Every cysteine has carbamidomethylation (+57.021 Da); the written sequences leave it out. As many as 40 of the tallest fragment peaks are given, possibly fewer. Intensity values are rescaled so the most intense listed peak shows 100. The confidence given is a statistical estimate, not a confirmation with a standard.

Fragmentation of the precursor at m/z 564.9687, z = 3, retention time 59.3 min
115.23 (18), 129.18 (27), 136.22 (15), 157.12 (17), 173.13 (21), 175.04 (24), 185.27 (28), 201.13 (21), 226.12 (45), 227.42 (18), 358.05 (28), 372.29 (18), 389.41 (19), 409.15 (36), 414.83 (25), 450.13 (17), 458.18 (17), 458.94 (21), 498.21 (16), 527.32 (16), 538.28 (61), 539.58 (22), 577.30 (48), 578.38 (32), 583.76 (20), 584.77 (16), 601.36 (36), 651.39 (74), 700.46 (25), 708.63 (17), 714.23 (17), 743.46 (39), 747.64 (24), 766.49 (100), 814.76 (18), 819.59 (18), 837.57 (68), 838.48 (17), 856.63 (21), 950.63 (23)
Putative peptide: [Carbamyl]-GKKVDTALADLEFSR - 65%; or GK[Carbamyl]KVDTALADLEFSR - 10%; or GKK[Carbamyl]VDTALADLEFSR - 10%
Positional isomers that this scan does not fully resolve.
Species: Methylorubrum extorquens | Observed mass: 1691.884 Da
Ions assigned, taking the likeliest candidate:
115.23 18 b2^2+
129.18 27 n/a
136.22 15 n/a
157.12 17 y1-H2O
173.13 21 n/a
175.04 24 y1
185.27 28 n/a
201.13 21 a2
226.12 45 n/a
227.42 18 n/a
358.05 28 n/a
372.29 18 b7^2+
389.41 19 n/a
409.15 36 y3
414.83 25 n/a
450.13 17 n/a
458.18 17 n/a
458.94 21 n/a
498.21 16 n/a
527.32 16 n/a
538.28 61 y4
539.58 22 n/a
577.30 48 n/a
578.38 32 n/a
583.76 20 n/a
584.77 16 n/a
601.36 36 n/a
651.39 74 y5
700.46 25 n/a
708.63 17 n/a
714.23 17 n/a
743.46 39 b7
747.64 24 n/a
766.49 100 y6
814.76 18 n/a
819.59 18 n/a
837.57 68 y7
838.48 17 y7 M+1
856.63 21 b8
950.63 23 y8

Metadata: Sample species: Methylorubrum extorquens PA1. Sample details: strain: PA1; material: bacterial cells. The digest was prepared with trypsin. Instrument used: Orbitrap Fusion. Fragmentation used: HCD. Fragment masses are of low resolution, good to about 0.5 m/z.